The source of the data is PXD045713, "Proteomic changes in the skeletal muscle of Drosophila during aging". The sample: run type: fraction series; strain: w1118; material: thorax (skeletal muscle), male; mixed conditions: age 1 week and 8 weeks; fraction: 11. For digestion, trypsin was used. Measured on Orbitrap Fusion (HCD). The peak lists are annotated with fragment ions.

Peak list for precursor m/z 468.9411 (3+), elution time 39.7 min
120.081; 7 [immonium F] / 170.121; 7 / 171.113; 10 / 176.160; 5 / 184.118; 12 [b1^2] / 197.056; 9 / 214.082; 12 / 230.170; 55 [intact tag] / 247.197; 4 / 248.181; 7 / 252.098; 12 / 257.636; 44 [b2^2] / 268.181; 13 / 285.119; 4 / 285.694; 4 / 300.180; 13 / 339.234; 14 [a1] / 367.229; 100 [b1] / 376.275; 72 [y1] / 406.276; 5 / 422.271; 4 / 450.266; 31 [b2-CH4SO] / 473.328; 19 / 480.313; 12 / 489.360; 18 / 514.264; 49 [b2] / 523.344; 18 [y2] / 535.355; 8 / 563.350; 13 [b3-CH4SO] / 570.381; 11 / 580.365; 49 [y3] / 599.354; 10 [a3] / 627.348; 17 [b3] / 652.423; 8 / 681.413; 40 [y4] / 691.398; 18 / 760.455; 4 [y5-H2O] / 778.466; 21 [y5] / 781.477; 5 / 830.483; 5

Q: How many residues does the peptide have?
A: The peptide has 8 residues.

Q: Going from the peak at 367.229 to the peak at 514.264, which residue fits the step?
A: The residue mass of methionine (M) with oxidation is 147.035, which matches the gap of 147.035.

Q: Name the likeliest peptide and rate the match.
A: [TMT6plex]-HM[Oxidation]LPTGFK[TMT6plex]
Chance of being right: 99%

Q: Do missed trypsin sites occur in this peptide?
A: No, none.

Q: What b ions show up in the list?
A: b1, b2 and b3.

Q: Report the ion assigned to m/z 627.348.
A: m/z 627.348 = b3; the first 3 residues (HML), charge 1+.